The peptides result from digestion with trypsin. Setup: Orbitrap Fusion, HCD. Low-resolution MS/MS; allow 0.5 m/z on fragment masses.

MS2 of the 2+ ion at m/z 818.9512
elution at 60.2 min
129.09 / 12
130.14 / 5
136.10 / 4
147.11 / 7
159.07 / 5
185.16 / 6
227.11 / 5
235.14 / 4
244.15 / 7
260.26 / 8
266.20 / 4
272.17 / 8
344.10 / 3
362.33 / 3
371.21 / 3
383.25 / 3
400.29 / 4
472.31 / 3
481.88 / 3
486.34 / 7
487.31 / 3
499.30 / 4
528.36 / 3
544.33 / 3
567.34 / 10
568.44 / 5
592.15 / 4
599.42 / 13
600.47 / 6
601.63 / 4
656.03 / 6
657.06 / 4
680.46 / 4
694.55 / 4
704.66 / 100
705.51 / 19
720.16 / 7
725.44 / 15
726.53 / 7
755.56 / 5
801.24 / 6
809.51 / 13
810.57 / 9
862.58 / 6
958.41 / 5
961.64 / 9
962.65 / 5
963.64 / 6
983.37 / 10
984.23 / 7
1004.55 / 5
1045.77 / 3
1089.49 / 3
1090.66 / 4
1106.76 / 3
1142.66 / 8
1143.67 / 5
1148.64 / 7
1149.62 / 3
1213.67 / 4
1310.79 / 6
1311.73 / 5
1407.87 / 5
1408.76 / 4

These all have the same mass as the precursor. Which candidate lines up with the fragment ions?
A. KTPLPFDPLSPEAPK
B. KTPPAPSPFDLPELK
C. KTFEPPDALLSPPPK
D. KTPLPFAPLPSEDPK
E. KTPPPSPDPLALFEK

Pick B, KTPPAPSPFDLPELK.

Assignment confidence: 99%
Fragment assignments:
mz,ion
147.11,y1
260.26,y2
486.34,y4
599.42,y5
1142.66,y10
1213.67,y11
1310.79,y12
656.03,y12^2+
1407.87,y13
704.66,y13^2+
129.09,y1-H2O
371.21,y3-H2O
567.34,b11-H2O^2+
809.51,precursor-H2O^2+
600.47,y5 M+1
1143.67,y10 M+1
1311.73,y12 M+1
1408.76,y13 M+1